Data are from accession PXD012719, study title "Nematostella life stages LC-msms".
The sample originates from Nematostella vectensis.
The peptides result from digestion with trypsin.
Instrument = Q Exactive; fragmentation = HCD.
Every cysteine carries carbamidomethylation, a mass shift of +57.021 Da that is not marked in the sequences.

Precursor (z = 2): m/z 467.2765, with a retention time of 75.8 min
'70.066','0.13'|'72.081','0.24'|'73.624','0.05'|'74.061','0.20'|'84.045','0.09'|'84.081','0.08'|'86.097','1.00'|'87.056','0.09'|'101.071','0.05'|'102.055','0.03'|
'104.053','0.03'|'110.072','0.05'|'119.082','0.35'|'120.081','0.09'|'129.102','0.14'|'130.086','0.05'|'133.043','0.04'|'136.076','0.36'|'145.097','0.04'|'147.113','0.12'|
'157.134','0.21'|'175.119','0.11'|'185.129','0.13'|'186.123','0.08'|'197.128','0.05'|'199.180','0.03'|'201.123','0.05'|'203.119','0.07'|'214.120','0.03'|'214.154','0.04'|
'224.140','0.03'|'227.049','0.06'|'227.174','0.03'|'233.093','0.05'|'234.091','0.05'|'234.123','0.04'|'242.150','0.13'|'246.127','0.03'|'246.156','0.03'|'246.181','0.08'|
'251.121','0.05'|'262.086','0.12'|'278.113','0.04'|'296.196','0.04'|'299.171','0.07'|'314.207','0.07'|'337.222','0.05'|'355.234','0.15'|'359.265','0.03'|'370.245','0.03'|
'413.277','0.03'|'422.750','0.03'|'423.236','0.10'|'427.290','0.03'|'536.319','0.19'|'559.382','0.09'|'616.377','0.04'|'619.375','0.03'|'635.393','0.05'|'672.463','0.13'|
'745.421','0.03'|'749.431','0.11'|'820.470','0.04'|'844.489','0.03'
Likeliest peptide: TCLSLLVK
Estimated confidence: 99%
Mods: only the fixed ones
Molecular formula: C41H76N10O12S
Theoretical neutral mass: 932.5365 Da
Protein match: V-type proton ATPase subunit H (NEMVEDRAFT_v1g164874, A7S0D1)
Residues whose order the peaks leave open: T1-C2, S4-L5
Assigned peaks:
86.10	imm(L/I)
72.08	imm(V)
74.06	a1
129.10	y1-H2O
672.46	y6
147.11	y1
262.09	b2
559.38	y5
84.08	imm(K-NH3)
246.18	y2
314.21	int. LSL
130.09	y1-NH3
234.09	a2
296.20	int. LSL-H2O
133.04	imm(C(cam))
427.29	int. LSLL
359.27	y3
413.28	int. SLLV